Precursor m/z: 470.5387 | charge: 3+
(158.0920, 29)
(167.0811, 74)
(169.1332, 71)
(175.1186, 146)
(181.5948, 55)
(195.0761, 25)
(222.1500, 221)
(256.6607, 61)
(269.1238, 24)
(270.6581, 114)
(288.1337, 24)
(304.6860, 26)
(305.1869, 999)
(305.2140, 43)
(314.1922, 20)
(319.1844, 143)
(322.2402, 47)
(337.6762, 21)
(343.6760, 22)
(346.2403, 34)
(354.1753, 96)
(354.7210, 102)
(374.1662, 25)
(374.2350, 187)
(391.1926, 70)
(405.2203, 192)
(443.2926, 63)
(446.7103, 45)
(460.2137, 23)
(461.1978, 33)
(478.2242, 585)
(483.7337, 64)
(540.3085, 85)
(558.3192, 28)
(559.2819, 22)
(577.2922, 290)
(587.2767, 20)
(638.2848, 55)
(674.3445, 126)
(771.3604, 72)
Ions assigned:
175.1186,y1 +R
391.1926,y3 +SE
478.2242,y4 +S
577.2922,y5 +V
674.3445,y6 +P
337.6762,y6++
158.0920,y1-NH3
374.1662,y3-NH3
460.2137,y4-H2O
461.1978,y4-NH3
559.2819,y5-H2O
638.2848,b3-H3PO4
305.2140,tag ion
Candidates, best first: {"[TMTpro]-S[Phospho]PS[Phospho]PVSSER": "99%"}
Error: -1.3 ppm
Explained intensity: 33%
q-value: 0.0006
Neutral mass: 1408.594 Da

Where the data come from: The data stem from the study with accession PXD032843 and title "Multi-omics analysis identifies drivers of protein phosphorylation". Derived from Mus musculus. Sample details: strain: Collaborative Cross strains (mixed in multiplex); material: heart; treatment: fasted 6 hours; extract: Fe-NTA phosphopeptide enrichment; multiplexed samples: male and female mice of 58 Collaborative Cross strains plus pooled reference. Enzymatic digestion was performed using trypsin. Tandem mass spectra were obtained by HCD.